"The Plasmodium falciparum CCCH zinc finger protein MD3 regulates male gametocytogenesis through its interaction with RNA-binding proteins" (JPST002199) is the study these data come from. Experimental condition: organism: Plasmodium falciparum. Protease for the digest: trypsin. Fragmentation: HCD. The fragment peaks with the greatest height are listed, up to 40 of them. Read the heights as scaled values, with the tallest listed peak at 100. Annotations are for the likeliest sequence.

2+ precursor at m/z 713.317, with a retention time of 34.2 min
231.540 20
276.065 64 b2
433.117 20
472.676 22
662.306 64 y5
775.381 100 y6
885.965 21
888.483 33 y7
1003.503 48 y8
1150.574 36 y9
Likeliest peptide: DC[+57.0215]FDILNNQMR
Estimated probability: 99%
Other contenders: none
Formula: C58H92N18O20S2
Calculated mass: 1424.6177 Da
Share of listed intensity explained: 81%
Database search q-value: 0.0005
Observed mass: 1424.619 Da